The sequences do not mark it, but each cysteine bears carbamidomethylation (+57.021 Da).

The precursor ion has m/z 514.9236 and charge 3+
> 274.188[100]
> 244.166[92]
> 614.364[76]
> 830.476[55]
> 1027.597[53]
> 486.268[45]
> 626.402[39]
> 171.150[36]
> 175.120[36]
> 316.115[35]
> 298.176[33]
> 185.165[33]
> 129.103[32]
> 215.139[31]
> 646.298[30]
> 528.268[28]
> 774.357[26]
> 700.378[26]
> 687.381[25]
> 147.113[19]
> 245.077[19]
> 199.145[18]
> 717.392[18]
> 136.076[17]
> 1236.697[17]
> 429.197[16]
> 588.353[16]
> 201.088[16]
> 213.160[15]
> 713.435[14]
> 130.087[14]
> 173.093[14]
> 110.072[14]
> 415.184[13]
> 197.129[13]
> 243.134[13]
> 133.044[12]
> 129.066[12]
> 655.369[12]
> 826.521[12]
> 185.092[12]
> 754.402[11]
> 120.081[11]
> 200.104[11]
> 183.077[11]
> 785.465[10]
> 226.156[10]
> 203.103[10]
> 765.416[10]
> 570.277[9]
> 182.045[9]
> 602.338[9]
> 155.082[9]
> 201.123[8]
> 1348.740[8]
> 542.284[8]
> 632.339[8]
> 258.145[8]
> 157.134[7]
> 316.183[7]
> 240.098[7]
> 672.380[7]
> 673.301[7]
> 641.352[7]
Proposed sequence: IVDEALQQCPDVR
Match confidence: almost certain, 99%
Mods: only the fixed ones
Error: -1.2 ppm
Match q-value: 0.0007
Protein match: Acetyl-coenzyme A synthetase (SMACR_04207, A0A8S8ZCQ0)
Position in protein: 219-231
Labelled peaks: 133.044: imm. C(cam), 175.120: y1+, 185.165: a2+, 213.160: b2+, 274.188: y2+, 316.115: internal-DEA, 415.184: internal-VDEA, 429.197: internal-DEAL, 486.268: y4+, 528.268: b5+, 641.352: b6+, 646.298: y5+, 774.357: y6+

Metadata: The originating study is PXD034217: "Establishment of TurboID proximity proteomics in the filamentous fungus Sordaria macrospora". The sample was sourced from Sordaria macrospora. Conditions of this sample: material: mycelium; medium: Sordaria Westergaard's medium with 50 nM biotin and 40 mg/L arginine; time: 4 days growth; treatment: biotin boost 10 µM, 30 min; extract: biotin affinity purification (Strep-Tactin). Digestion: trypsin. Source instrument: Q Exactive HF. Processing: isotope clusters collapsed and converted to charge 1; other peaks left as measured.